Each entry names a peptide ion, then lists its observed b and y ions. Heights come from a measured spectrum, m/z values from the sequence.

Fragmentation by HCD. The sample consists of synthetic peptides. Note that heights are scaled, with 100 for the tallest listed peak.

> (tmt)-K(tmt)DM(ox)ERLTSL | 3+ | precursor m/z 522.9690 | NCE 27
BEGIN PEAKS
1) (132.102 7) = y1
2) (219.134 13) = y2
3) (294.218 7) = b1 2+
4) (320.182 2) = y3
5) (351.731 100) = b2 2+
6) (425.249 2) = b3 2+
7) (433.266 1) = y4
8) (489.770 8) = b4 2+
9) (589.367 4) = y5
10) (674.887 3) = b7 2+
11) (718.409 4) = y6
12) (865.445 16) = y7
END PEAKS

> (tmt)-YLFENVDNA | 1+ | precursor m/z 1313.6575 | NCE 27
BEGIN PEAKS
1) (393.234 36) = b1
2) (506.318 55) = b2
3) (532.236 1) = y5
4) (653.386 53) = b3
5) (661.279 1) = y6
6) (782.429 77) = b4
7) (808.347 3) = y7
8) (896.472 74) = b5
9) (921.431 6) = y8
10) (995.540 80) = b6
11) (1110.567 100) = b7
12) (1224.610 34) = b8
END PEAKS

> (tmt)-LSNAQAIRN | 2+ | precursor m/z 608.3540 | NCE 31
BEGIN PEAKS
1) (133.061 8) = y1
2) (289.162 9) = y2
3) (343.254 32) = b1
4) (430.286 16) = b2
5) (473.283 5) = y4
6) (542.327 100) = b8 2+
7) (544.329 16) = b3
8) (601.342 12) = y5
9) (615.366 21) = b4
10) (672.379 12) = y6
11) (743.425 47) = b5
12) (786.422 13) = y7
13) (814.462 86) = b6
14) (873.454 85) = y8
15) (927.546 36) = b7
END PEAKS

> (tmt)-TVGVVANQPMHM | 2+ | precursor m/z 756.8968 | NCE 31
BEGIN PEAKS
1) (287.117 100) = y2
2) (331.218 13) = b1
3) (418.158 5) = y3
4) (430.286 13) = b2
5) (487.308 10) = b3
6) (515.211 61) = y4
7) (586.376 36) = b4
8) (643.269 2) = y5
9) (682.371 33) = b11 2+
10) (685.445 46) = b5
11) (828.349 4) = y7
12) (870.525 27) = b7
13) (927.418 3) = y8
14) (998.583 59) = b8
15) (1083.507 3) = y10
16) (1095.636 2) = b9
17) (1182.576 2) = y11
18) (1226.677 21) = b10
END PEAKS

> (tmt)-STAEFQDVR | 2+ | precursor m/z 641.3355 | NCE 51
BEGIN PEAKS
1) (175.119 84) = y1
2) (274.187 100) = y2
3) (317.202 19) = b1
4) (389.214 2) = y3
5) (418.250 24) = b2
6) (489.287 26) = b3
7) (618.330 38) = b4
8) (664.341 3) = y5
9) (765.398 3) = b5
END PEAKS

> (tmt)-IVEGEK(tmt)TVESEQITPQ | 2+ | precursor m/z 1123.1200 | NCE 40
BEGIN PEAKS
1) (147.076 39) = y1
2) (244.129 100) = y2
3) (343.254 49) = b1
4) (345.177 11) = y3
5) (442.323 21) = b2
6) (571.365 23) = b3
7) (628.387 6) = b4
8) (657.905 16) = b8 2+
9) (722.427 34) = b9 2+
10) (757.429 16) = b5
11) (765.943 23) = b10 2+
12) (830.464 47) = b11 2+
13) (894.493 38) = b12 2+
14) (951.035 3) = b13 2+
15) (1114.687 9) = b6
16) (1215.735 6) = b7
17) (1314.803 4) = b8
18) (1443.846 5) = b9
19) (1530.878 3) = b10
20) (1659.921 3) = b11
END PEAKS

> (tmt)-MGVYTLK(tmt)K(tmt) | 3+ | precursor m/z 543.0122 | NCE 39
BEGIN PEAKS
1) (361.211 53) = b1
2) (367.270 13) = y2 2+
3) (376.276 95) = y1
4) (418.232 47) = b2
5) (423.812 19) = y3 2+
6) (474.336 20) = y4 2+
7) (517.301 61) = b3
8) (555.868 72) = y5 2+
9) (605.402 21) = y6 2+
10) (626.380 21) = b7 2+
11) (633.913 100) = y7 2+
12) (680.364 30) = b4
13) (733.534 23) = y2
14) (781.412 22) = b5
15) (846.618 9) = y3
16) (894.496 11) = b6
17) (947.665 13) = y4
18) (1110.729 19) = y5
END PEAKS

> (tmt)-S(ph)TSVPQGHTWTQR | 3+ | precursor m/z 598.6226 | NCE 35
BEGIN PEAKS
1) (175.119 37) = y1
2) (303.178 10) = y2
3) (397.169 10) = b1
4) (404.225 20) = y3
5) (414.709 24) = y6 2+
6) (443.220 14) = y7 2+
7) (507.249 7) = y8 2+
8) (552.258 10) = b8 2+
9) (555.776 81) = y9 2+
10) (585.248 14) = b3
11) (590.305 66) = y4
12) (602.782 6) = b9 2+
13) (684.317 42) = b4
14) (691.352 100) = y5
15) (828.411 24) = y6
16) (885.433 62) = y7
17) (909.428 7) = b6
18) (966.450 9) = b7
19) (1013.491 20) = y8
20) (1110.544 26) = y9
END PEAKS

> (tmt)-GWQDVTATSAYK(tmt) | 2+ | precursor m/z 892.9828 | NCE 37
BEGIN PEAKS
1) (287.192 28) = b1
2) (376.276 49) = y1
3) (473.271 24) = b2
4) (539.339 27) = y2
5) (601.330 20) = b3
6) (610.376 16) = y3
7) (697.408 22) = y4
8) (716.357 100) = b4
9) (798.456 20) = y5
10) (815.425 27) = b5
11) (869.493 18) = y6
12) (916.473 22) = b6
13) (970.541 24) = y7
14) (987.510 15) = b7
15) (1069.609 17) = y8
16) (1088.557 9) = b8
17) (1175.589 7) = b9
18) (1184.636 8) = y9
19) (1246.627 6) = b10
20) (1312.695 5) = y10
21) (1409.690 5) = b11
22) (1498.774 2) = y11
END PEAKS